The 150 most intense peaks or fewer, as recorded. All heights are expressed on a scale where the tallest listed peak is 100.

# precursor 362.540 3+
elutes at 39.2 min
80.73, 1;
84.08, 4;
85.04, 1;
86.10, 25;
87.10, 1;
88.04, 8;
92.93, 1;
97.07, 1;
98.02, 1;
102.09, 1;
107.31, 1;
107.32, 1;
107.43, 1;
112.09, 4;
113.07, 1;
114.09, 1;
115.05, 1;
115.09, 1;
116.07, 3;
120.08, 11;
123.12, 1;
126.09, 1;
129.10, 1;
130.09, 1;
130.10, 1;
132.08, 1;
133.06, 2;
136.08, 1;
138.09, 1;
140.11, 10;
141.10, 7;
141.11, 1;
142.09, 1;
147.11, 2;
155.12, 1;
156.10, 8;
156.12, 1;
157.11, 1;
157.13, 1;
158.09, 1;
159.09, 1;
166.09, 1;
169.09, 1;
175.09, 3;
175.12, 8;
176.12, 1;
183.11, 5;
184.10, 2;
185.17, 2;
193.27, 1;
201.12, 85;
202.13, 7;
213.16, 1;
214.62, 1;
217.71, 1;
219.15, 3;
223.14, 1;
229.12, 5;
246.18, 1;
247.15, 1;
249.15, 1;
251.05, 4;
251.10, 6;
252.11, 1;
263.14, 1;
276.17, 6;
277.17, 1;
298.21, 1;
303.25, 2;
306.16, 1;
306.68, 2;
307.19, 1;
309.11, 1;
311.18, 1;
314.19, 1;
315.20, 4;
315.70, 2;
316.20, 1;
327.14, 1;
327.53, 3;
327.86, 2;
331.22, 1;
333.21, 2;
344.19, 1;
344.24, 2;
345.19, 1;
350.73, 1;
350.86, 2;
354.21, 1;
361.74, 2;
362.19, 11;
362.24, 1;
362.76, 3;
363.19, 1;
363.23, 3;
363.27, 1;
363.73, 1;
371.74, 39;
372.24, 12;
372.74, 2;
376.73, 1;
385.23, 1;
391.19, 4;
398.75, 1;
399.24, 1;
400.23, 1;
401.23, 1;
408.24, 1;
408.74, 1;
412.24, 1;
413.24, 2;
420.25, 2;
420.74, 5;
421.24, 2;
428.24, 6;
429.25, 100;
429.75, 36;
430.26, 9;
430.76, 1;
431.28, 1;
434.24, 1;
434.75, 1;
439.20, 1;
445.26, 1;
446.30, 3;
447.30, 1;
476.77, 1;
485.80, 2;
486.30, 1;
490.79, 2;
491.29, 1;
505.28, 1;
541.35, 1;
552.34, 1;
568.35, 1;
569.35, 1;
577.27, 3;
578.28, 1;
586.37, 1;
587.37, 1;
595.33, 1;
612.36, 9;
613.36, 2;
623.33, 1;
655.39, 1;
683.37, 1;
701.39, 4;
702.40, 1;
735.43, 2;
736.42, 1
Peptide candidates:
1. DIDLK[+56.0262]NRR: 90%
PTMs: propionylation on K5
Protein: Serine/arginine-rich splicing factor 1 (SRSF1, Q07955)
Protein's organism: Homo sapiens
Neutral mass: 1084.598 Da
What each peak is: immonium L/I (86.10) | immonium L/I 13C (87.10) | a1 (88.04) | immonium R-NH3 (112.09) | y1-H2O (157.11) | y1-NH3 (158.09) | y1 (175.12) | y1 13C (176.12) | a2 (201.12) | a2 13C (202.13) | y3-NH3++ (214.62) | y3++ (223.14) | b2 (229.12) | internal LK[+56.0262] (298.21) | y4-NH3++ (306.68) | y4-NH3++ 13C (307.19) | y2-NH3 (314.19) | y4++ (315.20) | y4++ 13C (315.70) | y4++ 13C2 (316.20) | y2 (331.22) | y5++ (371.74) | y5++ 13C (372.24) | y5++ 13C2 (372.74) | internal DLK[+56.0262] (413.24) | y6-H2O++ (420.25) | y6-NH3++ (420.74) | y6-NH3++ 13C (421.24) | y3-NH3 (428.24) | y6++ (429.25) | y6++ 13C (429.75) | y6++ 13C2 (430.26) | y6++ 13C3 (430.76) | y3 (445.26) | y7++ (485.80) | y7++ 13C (486.30) | y4-NH3 (612.36) | y4-NH3 13C (613.36)

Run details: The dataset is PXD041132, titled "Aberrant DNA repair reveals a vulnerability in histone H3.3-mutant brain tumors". Sample species: Homo sapiens. The protease used was trypsin. Data were collected with HCD fragmentation on Q Exactive HF.